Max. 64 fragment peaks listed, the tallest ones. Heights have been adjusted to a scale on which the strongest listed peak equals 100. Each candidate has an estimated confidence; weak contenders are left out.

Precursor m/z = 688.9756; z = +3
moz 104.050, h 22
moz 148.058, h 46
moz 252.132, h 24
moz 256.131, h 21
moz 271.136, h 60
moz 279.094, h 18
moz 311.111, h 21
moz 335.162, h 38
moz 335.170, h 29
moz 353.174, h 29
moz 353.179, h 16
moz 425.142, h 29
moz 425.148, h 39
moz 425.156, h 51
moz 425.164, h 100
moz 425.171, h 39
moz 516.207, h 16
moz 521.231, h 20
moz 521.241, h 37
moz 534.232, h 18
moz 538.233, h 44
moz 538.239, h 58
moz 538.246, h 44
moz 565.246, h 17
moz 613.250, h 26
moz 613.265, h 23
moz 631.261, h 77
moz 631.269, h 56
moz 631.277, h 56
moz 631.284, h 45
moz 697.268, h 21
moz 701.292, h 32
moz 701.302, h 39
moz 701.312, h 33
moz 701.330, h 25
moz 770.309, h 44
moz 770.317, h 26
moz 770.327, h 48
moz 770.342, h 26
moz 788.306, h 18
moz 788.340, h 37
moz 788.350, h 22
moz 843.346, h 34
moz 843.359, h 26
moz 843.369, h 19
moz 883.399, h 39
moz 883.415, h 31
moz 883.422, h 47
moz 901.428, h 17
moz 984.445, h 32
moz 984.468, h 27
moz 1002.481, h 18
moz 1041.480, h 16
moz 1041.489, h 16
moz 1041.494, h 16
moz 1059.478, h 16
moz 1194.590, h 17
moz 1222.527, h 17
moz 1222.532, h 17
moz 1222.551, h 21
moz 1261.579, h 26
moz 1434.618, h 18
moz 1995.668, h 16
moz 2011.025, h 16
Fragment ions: imm. M 104.050; y1 148.058; internal-PGT 256.131; b3 425.164; y5-H2O 516.207; b9-H2O^2+ 521.241; y5 534.232; b4 538.246; y6-H2O 613.265; y6 631.277; b5 701.312; b6-H2O 770.327; b6 788.340; y8 843.359; b15^2+ 843.369; b7-H2O 883.415; b7 901.428; b8-H2O 984.468; b8 1002.481; b9-H2O 1041.480; b9 1059.478; b10 1222.551; b12 1434.618
Rank 1: [Acetyl]-MHNLYSITGYPDPPGTME
Probability correct: 99%
Monoisotopic mass: 2063.8969 Da | Bonds covered: 12 of 17 | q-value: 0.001 | Source protein: C-type lectin domain family 17, member A (CLEC17A, Q6ZS10) | Location: 1-18 | Taxon: Homo sapiens | Observed mass: 2063.905 Da

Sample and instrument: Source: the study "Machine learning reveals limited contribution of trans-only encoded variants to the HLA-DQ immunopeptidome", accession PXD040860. The sample material stems from Homo sapiens. The workflow contained no protease digestion step. Spectra from TripleTOF 5600.